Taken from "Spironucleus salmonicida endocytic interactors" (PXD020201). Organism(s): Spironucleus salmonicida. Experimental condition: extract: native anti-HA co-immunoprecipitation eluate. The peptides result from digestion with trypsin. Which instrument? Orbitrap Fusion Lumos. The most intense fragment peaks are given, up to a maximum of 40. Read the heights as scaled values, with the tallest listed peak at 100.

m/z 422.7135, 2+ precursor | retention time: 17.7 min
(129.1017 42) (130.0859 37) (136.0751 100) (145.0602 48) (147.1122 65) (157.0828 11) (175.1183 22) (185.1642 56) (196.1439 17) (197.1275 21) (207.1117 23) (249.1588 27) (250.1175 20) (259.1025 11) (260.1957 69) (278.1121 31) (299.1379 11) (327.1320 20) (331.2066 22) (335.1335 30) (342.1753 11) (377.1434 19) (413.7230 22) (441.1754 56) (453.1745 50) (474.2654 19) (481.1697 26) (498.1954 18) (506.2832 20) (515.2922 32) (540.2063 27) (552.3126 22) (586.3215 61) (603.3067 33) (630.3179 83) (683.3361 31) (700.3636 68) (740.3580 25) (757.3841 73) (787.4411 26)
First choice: SGNYYIK 99%
Mass error: -0.3 ppm
Share of listed intensity explained: 59%
Backbone bonds with an ion: 5 of 6
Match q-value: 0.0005
From protein: Intraflagellar transport protein IFT80 (SS50377_10892, V6M610)
Protein positions: 572-578
Precursor neutral mass: 843.412 Da
Residues the ladder does not order: none
Ion assignments: 136.08 (imm. Y), 757.38 (y6), 260.20 (y2), 700.36 (y5), 147.11 (y1), 586.32 (y4), 441.18 (internal NYY), 145.06 (b2), 129.10 (y1-H2O), 130.09 (y1-NH3), 683.34 (y5-NH3), 278.11 (internal NY), 335.13 (internal GNY), 740.36 (y6-NH3), 250.12 (internal NY-CO), 327.13 (internal YY), 498.20 (internal GNYY), 259.10 (b3), 299.14 (internal YY-CO), 342.18 (y5-NH3^2)